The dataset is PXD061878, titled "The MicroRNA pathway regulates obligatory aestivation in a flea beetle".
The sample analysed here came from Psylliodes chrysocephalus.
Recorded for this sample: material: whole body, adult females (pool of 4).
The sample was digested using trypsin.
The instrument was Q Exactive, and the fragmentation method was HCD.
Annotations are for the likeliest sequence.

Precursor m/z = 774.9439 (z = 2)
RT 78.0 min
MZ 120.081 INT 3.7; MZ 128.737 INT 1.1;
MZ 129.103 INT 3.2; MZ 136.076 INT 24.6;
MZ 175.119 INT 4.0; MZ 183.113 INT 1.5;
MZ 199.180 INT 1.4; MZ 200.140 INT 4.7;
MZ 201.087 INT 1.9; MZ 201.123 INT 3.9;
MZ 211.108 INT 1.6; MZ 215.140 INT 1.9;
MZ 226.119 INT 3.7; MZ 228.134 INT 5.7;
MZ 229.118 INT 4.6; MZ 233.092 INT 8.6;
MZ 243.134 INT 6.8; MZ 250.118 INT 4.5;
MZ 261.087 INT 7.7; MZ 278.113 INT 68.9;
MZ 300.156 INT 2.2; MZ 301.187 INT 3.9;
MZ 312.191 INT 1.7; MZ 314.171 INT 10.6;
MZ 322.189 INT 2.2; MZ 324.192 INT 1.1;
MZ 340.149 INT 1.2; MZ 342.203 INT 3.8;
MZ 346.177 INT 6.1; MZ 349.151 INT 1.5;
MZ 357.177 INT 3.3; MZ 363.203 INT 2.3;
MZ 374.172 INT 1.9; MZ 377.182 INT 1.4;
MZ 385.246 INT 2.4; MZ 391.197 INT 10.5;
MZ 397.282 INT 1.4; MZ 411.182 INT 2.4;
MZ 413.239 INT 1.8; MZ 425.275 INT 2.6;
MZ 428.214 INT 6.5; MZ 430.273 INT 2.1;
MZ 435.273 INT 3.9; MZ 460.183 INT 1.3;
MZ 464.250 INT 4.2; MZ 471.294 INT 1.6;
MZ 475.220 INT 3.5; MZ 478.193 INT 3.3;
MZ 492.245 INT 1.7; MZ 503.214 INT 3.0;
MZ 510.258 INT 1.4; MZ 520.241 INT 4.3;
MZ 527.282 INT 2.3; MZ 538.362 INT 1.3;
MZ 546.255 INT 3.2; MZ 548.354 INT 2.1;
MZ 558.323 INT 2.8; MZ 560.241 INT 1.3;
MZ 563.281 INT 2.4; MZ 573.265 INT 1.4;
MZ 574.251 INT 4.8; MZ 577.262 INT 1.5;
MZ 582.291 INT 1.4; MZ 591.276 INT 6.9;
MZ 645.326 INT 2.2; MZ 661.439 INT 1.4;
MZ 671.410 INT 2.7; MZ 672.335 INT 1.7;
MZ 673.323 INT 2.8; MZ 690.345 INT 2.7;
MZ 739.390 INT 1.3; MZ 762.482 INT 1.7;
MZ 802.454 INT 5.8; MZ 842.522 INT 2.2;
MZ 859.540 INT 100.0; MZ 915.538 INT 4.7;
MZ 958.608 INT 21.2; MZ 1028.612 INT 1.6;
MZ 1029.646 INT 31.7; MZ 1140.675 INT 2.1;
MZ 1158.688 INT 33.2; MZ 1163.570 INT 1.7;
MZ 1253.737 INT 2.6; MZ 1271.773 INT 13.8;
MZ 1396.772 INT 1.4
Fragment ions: y1 +R 175.12, y2 +F 322.19, y3 +L 435.27, y4 +I 548.35, y5 +L 661.44, y6 +T 762.48, y7 +P 859.54, y7 2+ 430.27, y8 +V 958.61, y9 +A 1029.65, y10 +E 1158.69, y11 +I 1271.77, b2 +YN 278.11, b3 +I 391.20, b4 +E 520.24, b5 +A 591.28, b6 +V 690.35, y8-NH3 2+ 471.29, y10-H2O 1140.68, b2-NH3 261.09, b3-NH3 374.17, b4-NH3 503.21, b5-H2O 573.27, b5-NH3 574.25, b6-H2O 672.34, b6-NH3 673.32, a2 250.12, a3 363.20, a4 492.25, a5 563.28, internal NI-CO 200.14, internal EA 201.09, internal TL 215.14, internal NI 228.13, internal IE 243.13, internal EAV 300.16, internal PTL 312.19, internal IEA 314.17, internal NIE 357.18, internal IEAV 413.24, internal PTLI 425.28, internal NIEA 428.21, internal PTLIL 538.36, imm F 120.08, imm Y 136.08
Putative IDs:
  YNIEAVPTLILFR, probability 99%
Modifications: none; Theoretical neutral mass: 1547.8712 Da; Mass error: +1.3 ppm; Explained intensity: 80%; Bonds covered: 11 of 12; Source protein: Glutaredoxin 3 (PSYICH_LOCUS1721, A0A9P0CLJ3); Taxon: Psylliodes chrysocephalus; Order not fixed by the main ion series: Y1-N2
Further peaks fit a co-eluting peptide: EVIISGGTINSPQILMLSGIGPK (3+, m/z 775.44): b2 229.12, y3 301.19, b3 342.20, y6 558.32, y7 671.41, y8 802.45, y9 915.54, y10 1028.61